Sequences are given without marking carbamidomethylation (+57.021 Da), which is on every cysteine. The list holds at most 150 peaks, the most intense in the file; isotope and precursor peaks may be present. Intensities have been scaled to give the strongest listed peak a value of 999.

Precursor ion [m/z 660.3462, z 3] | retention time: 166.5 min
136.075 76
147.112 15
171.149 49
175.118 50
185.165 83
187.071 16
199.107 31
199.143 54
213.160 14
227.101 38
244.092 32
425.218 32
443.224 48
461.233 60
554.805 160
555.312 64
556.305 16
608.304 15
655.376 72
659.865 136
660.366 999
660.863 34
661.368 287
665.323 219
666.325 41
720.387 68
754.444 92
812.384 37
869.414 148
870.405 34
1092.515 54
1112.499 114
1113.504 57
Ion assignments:
mz,ion
665.323,y6
869.414,y8
1112.499,y11
754.444,b8
185.165,internal-VI-CO
655.376,b7
461.233,y4
1113.504,y11 M+1
199.143,b2
171.149,a2
443.224,y4-H2O
666.325,y6 M+1
812.384,y7
244.092,internal-NE
187.071,internal-GE
147.112,y1
608.304,y5
213.160,internal-VI
ID: VVIQSGAVIGGEGFGFANEK (confidence 95%); alternatively VVIQSGAVLGGEGFGFANEK (confidence 5%)
Mods: none | Matched intensity: 36% | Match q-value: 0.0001 | Measured neutral mass: 1978.017 Da

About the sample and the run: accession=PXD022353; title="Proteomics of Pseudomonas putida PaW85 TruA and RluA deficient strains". The sample was obtained from Pseudomonas putida KT2440. Sample conditions: strain: PaW85 (KT2440 isogenic); material: whole cells; genotype: wild type; medium: M9 glucose + casamino acids; time: mid-log phase. The proteins were cleaved with trypsin. MS instrument: LTQ Orbitrap XL.